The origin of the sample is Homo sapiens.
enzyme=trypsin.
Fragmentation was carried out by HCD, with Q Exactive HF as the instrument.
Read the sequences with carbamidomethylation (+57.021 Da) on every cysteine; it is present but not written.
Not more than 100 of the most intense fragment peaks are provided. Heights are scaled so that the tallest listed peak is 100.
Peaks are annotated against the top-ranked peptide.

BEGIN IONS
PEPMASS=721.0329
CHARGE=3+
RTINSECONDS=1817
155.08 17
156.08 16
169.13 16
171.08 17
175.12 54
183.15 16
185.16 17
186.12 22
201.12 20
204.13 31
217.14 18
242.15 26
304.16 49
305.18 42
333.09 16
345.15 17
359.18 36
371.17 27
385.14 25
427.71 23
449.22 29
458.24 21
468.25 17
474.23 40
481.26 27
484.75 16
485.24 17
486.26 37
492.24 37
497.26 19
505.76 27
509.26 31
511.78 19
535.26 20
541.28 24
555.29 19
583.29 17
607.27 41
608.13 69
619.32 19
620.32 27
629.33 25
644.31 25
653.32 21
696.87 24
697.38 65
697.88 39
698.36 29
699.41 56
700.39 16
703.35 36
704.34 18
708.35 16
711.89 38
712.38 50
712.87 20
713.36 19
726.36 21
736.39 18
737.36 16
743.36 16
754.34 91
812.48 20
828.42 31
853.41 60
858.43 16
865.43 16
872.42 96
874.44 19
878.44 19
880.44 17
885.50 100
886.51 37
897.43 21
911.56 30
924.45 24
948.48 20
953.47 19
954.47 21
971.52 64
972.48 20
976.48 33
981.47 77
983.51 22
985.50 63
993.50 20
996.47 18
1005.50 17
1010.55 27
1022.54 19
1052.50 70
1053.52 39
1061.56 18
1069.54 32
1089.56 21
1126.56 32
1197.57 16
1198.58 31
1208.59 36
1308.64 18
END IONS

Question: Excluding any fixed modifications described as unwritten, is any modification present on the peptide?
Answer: No.

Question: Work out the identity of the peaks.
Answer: 175.12 [y(1) +R], 492.24 [y(4) +EST], 607.27 [y(5) +D], 754.34 [y(6) +F], 853.41 [y(7) +V], 924.45 [y(8) +A], 981.47 [y(9) +G], 1052.50 [y(10) +A], 1208.59 [y(12) +GV], 726.36 [b(7)], 427.71 [b(8)^2+ +Q], 953.47 [b(9) +V], 505.76 [b(10)^2+ +G], 555.29 [b(11)^2+ +V], 619.32 [b(13)^2+ +AG], 474.23 [y(4)-18], 708.35 [b(7)-18], 468.25 [b(9)-18^2+], 993.50 [b(10)-17], 183.15 [a(2)], 954.47 [b(9) isotope]

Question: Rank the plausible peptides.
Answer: LPGYASHQVGVAGAVFDESTR
Confidence: 99%

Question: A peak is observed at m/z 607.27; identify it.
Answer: m/z 607.27 is due to y(5), that is, the last 5 residues (DESTR), charge 1+.

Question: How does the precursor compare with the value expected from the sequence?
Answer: The calculated m/z comes out at 721.0273, for an error of +7.8 ppm.